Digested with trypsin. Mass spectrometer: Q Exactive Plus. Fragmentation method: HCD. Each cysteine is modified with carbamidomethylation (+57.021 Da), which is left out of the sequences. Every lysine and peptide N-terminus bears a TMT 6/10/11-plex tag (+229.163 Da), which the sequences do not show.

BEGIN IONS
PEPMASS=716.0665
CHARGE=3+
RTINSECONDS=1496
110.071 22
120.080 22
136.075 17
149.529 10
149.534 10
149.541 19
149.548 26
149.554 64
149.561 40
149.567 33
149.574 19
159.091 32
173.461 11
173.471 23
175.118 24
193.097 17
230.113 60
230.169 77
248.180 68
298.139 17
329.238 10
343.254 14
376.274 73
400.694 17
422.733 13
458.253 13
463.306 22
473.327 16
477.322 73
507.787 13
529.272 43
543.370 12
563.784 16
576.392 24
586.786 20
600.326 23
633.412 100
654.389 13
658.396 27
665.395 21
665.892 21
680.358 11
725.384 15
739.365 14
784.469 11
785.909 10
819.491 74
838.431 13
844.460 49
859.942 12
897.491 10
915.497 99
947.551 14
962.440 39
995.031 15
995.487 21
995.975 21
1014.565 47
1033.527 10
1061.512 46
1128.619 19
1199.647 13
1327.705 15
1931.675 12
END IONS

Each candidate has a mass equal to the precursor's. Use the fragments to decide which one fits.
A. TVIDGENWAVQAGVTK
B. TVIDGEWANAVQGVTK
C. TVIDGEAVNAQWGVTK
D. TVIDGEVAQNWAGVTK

Best fit: C
The number of matched b and y ions is 7 for A, 7 for B, 13 for C and 8 for D.

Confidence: 99%
Identified fragments:
mz,ion
159.091,imm(W)
230.169,intact tag
376.274,y1
477.322,y2
543.370,b3
576.392,y3
633.412,y4
658.396,b4
819.491,y5
844.460,b6
897.491,b7-H2O
915.497,b7
947.551,y6
1014.565,b8
1199.647,b10
1327.705,b11